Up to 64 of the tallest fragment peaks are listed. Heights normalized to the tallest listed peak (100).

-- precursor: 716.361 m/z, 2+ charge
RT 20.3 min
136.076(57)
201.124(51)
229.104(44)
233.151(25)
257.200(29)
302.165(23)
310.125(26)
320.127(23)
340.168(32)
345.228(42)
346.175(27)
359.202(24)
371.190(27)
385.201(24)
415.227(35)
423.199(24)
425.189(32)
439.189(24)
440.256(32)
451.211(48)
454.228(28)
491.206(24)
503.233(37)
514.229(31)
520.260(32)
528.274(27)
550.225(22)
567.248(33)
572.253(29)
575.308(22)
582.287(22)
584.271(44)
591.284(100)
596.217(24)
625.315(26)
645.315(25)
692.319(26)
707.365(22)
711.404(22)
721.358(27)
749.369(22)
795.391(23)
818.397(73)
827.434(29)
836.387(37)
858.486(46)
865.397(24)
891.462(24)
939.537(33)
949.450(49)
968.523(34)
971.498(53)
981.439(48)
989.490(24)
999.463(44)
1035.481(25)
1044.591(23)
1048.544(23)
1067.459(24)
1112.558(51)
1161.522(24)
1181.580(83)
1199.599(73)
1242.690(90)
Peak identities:
ion	m/z
y2 +LT	233.151
b2 +NN	229.104
b4 +KY	520.260
b5 +A	591.284
b7 +AS	749.369
b8 +S	836.387
b9 +Y	999.463
b10 +L	1112.558
b11 +S	1199.599
y3-H2O	302.165
b3-NH3	340.168
b4-NH3	503.233
b6-NH3	645.315
b8-H2O	818.397
b9-H2O	981.439
b11-H2O	1181.580
precursor-H2O 2+	707.365
immonium Y	136.076
Candidate: NNKYAASSYLSLT
Estimated probability: 0.99
Modified residues: none | Chemical formula: C63H98N16O22 | Calculated mass: 1430.7042 Da | Order taken from the database: K3-Y4, A6-S7, L12-T13

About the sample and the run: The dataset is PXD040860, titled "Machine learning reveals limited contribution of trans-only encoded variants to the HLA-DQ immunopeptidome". Species sampled: Homo sapiens. Sample conditions: run type: fraction series; strain: IHW09031; material: HLA-homozygous B lymphoblastoid cells; medium: RPMI with 15% fetal bovine serum and sodium pyruvate; extract: HLA-DQ-bound peptides (SPVL3 antibody affinity eluate); fraction: RP-HPLC fraction 21. Protease treatment was omitted before the peptides were measured. Note that the instrument was TripleTOF 5600.